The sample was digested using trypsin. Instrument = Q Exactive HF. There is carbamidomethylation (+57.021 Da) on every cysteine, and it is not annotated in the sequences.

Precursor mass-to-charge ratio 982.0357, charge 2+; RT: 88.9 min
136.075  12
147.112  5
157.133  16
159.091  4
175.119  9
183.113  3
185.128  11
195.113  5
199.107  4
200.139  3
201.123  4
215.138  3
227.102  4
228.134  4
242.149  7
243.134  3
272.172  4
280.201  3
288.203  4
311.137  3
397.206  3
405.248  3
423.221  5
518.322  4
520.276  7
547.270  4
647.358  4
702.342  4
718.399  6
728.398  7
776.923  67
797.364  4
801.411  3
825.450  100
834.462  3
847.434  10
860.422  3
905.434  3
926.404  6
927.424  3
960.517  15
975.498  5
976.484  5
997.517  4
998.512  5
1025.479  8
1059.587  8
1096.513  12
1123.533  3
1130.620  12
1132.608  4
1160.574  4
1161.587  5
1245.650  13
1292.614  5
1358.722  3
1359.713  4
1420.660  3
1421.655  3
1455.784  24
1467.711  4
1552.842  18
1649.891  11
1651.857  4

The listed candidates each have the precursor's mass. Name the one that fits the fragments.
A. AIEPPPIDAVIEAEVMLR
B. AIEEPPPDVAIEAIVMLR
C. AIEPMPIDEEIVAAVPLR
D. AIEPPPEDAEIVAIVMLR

A = AIEPPPIDAVIEAEVMLR.

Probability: 0.99
Annotated peaks:
| m/z | ion |
|---|---|
| 825.450 | y15++ |
| 776.923 | y14++ |
| 1455.784 | y13+ |
| 1552.842 | y14+ |
| 157.133 | a2+ |
| 960.517 | y8+ |
| 1130.620 | y10+ |
| 185.128 | b2+ |
| 1649.891 | y15+ |
| 847.434 | y7+ |
| 175.119 | y1+ |
| 1059.587 | y9+ |
| 520.276 | PPPID internal |
| 728.398 | y13++ |
| 718.399 | y6+ |
| 423.221 | PPID internal |
| 195.113 | PP internal |
| 227.102 | EP internal |
| 647.358 | y5+ |
| 199.107 | EP-CO internal |
| 288.203 | y2+ |
| 1358.722 | y12+ |
| 397.206 | PIDA internal |
| 405.248 | PPPI internal |
| 215.138 | IE-CO internal |
| 243.134 | IE internal |